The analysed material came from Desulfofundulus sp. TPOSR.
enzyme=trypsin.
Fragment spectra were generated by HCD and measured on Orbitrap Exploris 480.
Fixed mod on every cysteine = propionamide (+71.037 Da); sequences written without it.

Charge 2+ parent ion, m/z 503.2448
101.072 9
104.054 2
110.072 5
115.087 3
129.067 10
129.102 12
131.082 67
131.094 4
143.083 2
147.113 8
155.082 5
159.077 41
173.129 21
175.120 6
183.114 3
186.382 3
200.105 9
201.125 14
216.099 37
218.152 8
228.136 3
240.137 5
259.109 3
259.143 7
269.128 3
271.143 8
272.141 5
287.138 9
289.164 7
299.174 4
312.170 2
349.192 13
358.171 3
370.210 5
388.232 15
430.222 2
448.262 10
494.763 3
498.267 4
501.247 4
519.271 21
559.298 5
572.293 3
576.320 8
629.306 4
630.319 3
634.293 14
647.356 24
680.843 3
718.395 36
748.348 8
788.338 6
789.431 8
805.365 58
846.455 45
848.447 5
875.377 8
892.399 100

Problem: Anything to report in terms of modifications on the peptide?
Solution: None to report.

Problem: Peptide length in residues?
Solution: It contains 9 residues.

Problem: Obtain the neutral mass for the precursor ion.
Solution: The expression (m/z − 1.00728) × 2 evaluates to 1004.475 Da.

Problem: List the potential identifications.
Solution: ISGNDMVNR
Posterior probability: 0.99

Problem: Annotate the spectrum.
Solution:
y8: 892.399
y7: 805.365
a2: 173.129
y4: 519.271
y3: 388.232
y5: 634.293
b2: 201.125
y8-NH3: 875.377
y6: 748.348
y2: 289.164
y7-NH3: 788.338
y1: 175.120
b3-H2O: 240.137
y2-NH3: 272.141
b2-H2O: 183.114
immonium M: 104.054
Apparently also in the isolation window: SAGAAAQVMAK [z=2] - y1 147.113, b2 159.077, b3 216.099, y2 218.152, b4 287.138, y3 349.192, b5 358.171, y4 448.262, y5 576.320, y6 647.356, y7 718.395, y8 789.431, y9 846.455